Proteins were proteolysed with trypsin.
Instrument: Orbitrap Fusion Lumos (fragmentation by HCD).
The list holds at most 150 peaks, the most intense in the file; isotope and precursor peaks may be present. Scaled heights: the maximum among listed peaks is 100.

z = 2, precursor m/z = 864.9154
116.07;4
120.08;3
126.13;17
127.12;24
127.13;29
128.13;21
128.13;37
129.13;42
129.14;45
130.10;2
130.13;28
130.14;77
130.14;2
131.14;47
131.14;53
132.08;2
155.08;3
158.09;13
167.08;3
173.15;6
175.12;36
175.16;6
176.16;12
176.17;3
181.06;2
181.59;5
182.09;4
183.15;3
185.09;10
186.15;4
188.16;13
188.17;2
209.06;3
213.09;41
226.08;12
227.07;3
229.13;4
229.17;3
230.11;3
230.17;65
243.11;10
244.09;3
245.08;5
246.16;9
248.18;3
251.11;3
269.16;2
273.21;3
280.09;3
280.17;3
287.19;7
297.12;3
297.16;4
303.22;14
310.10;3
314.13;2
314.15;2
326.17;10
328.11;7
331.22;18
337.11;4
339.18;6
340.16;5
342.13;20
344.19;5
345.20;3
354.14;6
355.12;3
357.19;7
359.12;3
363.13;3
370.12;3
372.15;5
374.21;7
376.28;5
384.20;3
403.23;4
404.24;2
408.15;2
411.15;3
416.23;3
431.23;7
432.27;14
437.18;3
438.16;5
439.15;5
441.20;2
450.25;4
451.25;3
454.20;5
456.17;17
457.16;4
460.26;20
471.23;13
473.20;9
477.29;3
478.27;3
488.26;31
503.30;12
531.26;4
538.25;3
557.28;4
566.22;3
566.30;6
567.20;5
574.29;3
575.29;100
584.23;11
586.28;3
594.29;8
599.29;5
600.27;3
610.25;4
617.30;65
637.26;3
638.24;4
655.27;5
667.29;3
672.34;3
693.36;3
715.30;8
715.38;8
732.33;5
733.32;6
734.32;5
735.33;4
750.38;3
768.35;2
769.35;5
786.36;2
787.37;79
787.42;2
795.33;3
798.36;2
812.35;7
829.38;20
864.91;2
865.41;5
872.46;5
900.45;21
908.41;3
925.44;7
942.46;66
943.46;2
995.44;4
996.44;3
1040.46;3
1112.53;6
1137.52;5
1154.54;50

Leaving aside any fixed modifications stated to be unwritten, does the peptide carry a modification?
Yes. Modification list: a TMT 6/10/11-plex tag on the N-terminus.

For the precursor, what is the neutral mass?
1727.816 Da, from (m/z − 1.00728) × 2.

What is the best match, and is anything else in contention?
[TMT6plex]-TEDPDLPDENQAR
Match confidence: firm, 99%

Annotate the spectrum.
126.13 reporter, 127.12 reporter, 127.13 reporter, 128.13 reporter, 128.13 reporter, 129.13 reporter, 129.14 reporter, 130.13 reporter, 130.14 reporter, 130.14 reporter, 131.14 reporter, 131.14 reporter, 158.09 y1-NH3, 175.12 y1, 185.09 internal DP-CO, 213.09 internal DP, 226.08 internal EN-H2O, 227.07 internal ED-H2O, 229.13 y2-NH3, 230.17 cleaved tag, 243.11 internal NQ, 244.09 internal EN, 245.08 internal ED, 246.16 y2, 303.22 a1, 314.15 internal NQA, 326.17 internal PDL, 328.11 internal DPD, 331.22 b1, 342.13 internal EDP, 354.14 internal ENQ-H2O, 357.19 y3-NH3, 359.12 internal DEN, 372.15 internal ENQ, 374.21 y3, 432.27 a2, 441.20 internal DPDL, 456.17 internal PDEN, 457.16 internal EDPD, 460.26 b2, 471.23 y4-NH3, 488.26 y4, 538.25 internal PDLPD, 557.28 b3-H2O, 575.29 b3, 584.23 internal PDENQ, 599.29 y5-H2O, 600.27 y5-NH3, 617.30 y5, 655.27 internal PDENQA, 667.29 internal PDLPDE, 672.34 b4, 715.30 y6-NH3, 732.33 y6, 769.35 b5-H2O, 787.37 b5, 812.35 y7-NH3, 829.38 y7, 864.91 prec++, 872.46 a6, 900.45 b6, 925.44 y8-NH3, 942.46 y8, 943.46 y8 M+1, 1040.46 y9-NH3, 1112.53 b8, 1137.52 y10-NH3, 1154.54 y10

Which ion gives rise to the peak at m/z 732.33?
The ion y6 gives the peak at m/z 732.33; it corresponds to the last 6 residues (DENQAR), charge 1+.

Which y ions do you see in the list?
y1, y2, y3, y4, y5, y6, y7, y8 and y10.